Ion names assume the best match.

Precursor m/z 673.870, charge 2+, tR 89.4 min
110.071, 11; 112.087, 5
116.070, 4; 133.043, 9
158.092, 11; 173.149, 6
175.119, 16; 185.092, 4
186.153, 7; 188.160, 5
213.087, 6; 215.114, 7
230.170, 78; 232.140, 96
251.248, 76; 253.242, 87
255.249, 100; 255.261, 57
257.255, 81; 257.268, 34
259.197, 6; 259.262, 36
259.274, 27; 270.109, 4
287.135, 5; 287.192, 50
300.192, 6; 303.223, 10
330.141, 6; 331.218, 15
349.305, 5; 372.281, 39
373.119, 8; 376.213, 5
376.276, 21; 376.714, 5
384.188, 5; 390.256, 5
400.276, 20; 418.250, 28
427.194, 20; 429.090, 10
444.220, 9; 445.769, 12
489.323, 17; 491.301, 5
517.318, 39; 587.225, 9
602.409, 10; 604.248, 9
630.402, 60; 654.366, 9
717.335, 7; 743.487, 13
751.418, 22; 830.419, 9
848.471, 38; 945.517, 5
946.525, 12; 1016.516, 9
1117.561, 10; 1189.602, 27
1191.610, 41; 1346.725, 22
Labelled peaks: 175.119: y1; 232.140: y2; 444.220: y4; 604.248: y5; 717.335: y6; 830.419: y7; 1016.516: y9; 331.218: b1; 418.250: b2; 517.318: b3; 630.402: b4; 743.487: b5; 158.092: y1-NH3; 215.114: y2-NH3; 330.141: y3-NH3; 427.194: y4-NH3; 587.225: y5-NH3; 303.223: a1; 390.256: a2; 489.323: a3; 602.409: a4; 1346.725: parent; 270.109: int PDG; 300.192: int SVL; 373.119: int C[Carbamidomethyl]PD; 112.087: imm(R-NH3); 133.043: imm(C(cam)); 230.170: whole tag
Possible sequences:
* [TMT6plex]-TSVLIC[Carbamidomethyl]PDGR | 99%
Mods: a TMT 6/10/11-plex tag on the N-terminus and carbamidomethylation on C6
Theoretical neutral mass: 1345.7227 Da
Intensity explained: 37%
Backbone bonds with an ion: 8 of 9
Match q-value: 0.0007
Protein: Isocitrate dehydrogenase [NADP] (A0A3Q2C9H4)
Position in protein: 291-300
Specificity: one end was not made by the enzyme

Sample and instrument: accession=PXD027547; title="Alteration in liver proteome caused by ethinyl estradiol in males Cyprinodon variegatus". Source organism: Cyprinodon variegatus. Sample details: run type: fraction series; material: liver; sex: male; TMT mix: 5 ethinyl estradiol 100 ng/L pools and 5 solvent control (DMSO) pools; time: 7 days exposure. The digestion used trypsin. Spectra were acquired on LTQ Orbitrap Elite.